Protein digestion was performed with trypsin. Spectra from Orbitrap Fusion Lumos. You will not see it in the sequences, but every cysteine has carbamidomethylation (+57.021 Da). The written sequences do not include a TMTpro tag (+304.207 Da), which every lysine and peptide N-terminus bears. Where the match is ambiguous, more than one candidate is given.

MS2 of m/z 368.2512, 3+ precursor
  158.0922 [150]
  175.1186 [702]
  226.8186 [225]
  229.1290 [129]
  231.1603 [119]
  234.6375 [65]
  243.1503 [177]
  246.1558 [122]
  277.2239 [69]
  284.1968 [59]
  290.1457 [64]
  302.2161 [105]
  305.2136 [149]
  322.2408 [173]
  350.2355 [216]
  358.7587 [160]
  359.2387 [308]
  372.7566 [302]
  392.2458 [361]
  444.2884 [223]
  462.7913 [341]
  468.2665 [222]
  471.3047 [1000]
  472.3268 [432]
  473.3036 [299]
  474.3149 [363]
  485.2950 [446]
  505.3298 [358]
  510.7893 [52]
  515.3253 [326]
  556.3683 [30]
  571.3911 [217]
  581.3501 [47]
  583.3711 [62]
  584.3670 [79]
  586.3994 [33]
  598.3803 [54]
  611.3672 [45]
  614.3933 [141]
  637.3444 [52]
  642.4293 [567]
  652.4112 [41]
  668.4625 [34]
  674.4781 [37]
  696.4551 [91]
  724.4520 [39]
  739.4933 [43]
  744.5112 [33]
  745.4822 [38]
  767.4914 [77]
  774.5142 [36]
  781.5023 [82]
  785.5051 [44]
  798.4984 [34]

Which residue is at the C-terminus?
Arginine, R.

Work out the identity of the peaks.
{"y1 +R": 175.1186, "y2 +A": 246.1558, "y3 +I": 359.2387, "y4 +L": 472.3268, "y5 +V": 571.3911, "y6 +A": 642.4293, "b1(2+) +R": 231.1603, "b4 +AVL": 744.5112, "b4(2+)": 372.7566, "y1-NH3": 158.0922, "y2-NH3": 229.1290, "b2-NH3": 515.3253, "b3-NH3": 614.3933, "int. AVL": 284.1968, "intact tag": 305.2136}

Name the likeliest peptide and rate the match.
RAVLIAR
Estimated probability: 95%

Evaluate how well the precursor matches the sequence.
Taking 368.2508 as the calculated m/z, the error equals +1.0 ppm.

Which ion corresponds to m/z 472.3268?
mz=472.3268; ion=y4; description=the last 4 residues (LIAR), charge 1+

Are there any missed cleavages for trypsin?
Cleavage was missed after R1, for a total of 1.